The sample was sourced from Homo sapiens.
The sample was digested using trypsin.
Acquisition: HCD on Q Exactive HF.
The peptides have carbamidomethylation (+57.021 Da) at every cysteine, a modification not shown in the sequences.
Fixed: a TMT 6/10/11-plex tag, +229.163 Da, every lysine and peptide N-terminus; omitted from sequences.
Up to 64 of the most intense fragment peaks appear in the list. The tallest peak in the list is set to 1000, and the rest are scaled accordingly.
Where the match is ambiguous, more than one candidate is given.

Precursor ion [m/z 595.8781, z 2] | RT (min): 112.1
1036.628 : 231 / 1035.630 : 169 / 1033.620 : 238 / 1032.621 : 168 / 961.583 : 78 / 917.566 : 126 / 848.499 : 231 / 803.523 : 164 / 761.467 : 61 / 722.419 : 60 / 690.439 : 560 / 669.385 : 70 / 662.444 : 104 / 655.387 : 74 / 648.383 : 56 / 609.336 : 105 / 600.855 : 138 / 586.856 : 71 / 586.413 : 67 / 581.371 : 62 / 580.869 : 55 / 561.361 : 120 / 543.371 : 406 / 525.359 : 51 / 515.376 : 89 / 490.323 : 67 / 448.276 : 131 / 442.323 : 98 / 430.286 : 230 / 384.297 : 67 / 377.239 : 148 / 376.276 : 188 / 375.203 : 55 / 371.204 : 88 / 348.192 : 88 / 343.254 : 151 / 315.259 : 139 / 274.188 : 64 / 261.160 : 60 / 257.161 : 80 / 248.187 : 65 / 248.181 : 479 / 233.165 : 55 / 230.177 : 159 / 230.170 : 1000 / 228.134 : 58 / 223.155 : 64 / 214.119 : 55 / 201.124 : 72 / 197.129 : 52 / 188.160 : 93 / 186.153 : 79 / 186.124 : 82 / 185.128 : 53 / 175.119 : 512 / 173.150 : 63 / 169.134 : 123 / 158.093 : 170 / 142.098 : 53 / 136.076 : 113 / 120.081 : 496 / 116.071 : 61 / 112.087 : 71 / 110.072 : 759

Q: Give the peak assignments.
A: 175.119: y1 +R | 274.188: y2 +V | 648.383: y5 +FLN | 761.467: y6 +L | 848.499: y7 +S | 343.254: b1 +L | 430.286: b2 +S | 543.371: b3 +L | 690.439: b4 +F | 803.523: b5 +L | 917.566: b6 +N | 158.093: y1-NH3 | 257.161: y2-NH3 | 371.204: y3-NH3 | 525.359: b3-H2O | 315.259: a1 | 515.376: a3 | 662.444: a4 | 348.192: int(SLF) | 375.203: int(FLN) | 112.087: imm(R-NH3) | 120.081: imm(F) | 230.170: cleaved tag

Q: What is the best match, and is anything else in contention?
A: LSLFLNVR (near certain, 99%)

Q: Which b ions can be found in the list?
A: b1, b2, b3, b4, b5 and b6.

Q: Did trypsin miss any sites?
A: There are none.